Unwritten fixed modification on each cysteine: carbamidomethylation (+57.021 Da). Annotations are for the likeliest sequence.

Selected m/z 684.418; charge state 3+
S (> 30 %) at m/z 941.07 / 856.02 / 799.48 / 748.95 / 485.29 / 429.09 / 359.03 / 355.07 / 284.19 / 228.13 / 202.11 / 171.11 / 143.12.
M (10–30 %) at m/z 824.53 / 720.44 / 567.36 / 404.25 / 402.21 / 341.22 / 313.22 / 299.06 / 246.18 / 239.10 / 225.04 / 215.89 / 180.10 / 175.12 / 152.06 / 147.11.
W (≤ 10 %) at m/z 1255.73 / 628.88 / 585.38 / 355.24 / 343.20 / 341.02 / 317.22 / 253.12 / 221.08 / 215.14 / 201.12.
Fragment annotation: 147.11 y1 +K, 246.18 y2 +V, 317.22 y3 +A, 404.25 y4 +S, 824.53 y8, 720.44 y13^2, 748.95 y14^2 +G, 799.48 y15^2 +T, 856.02 y16^2 +L, 941.07 y18^2 +GL, 171.11 b2 +AV, 228.13 b3 +G, 341.22 b4 +L, 355.24 y7-H2O^2, 143.12 a2, 313.22 a4, 201.12 IS internal, 215.14 LT internal, 343.20 LTGA internal
Match: AVGLLTGALFQRPPLISAVK
Reliability: 0.99
Next best: n/a
PTMs: none
Calculated mass: 2050.2303 Da
Bond coverage: 11 of 19
Source protein: Uncharacterized protein (Esi_0014_0115, D8LEX4)
Residues: 177-196
Species: Ectocarpus siliculosus
Measured neutral mass: 2050.232 Da
Residues the ladder does not order: A1-V2, A8-R12, P13-I16

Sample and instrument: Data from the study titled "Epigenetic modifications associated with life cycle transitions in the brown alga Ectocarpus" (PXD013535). Species sampled: Ectocarpus siliculosus. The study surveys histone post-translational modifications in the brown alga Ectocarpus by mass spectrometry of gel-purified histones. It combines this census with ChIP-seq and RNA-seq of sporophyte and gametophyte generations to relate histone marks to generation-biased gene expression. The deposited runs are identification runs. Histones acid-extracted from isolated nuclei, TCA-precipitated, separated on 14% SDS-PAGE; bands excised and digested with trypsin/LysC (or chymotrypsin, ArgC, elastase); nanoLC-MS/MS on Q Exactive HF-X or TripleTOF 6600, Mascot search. Recorded for this sample: strain: Ec32; material: histones from isolated nuclei; extract: acid-extracted histones, SDS-PAGE gel band, protease digest. The proteins were cleaved with trypsin. Acquisition: HCD on Q Exactive HF-X.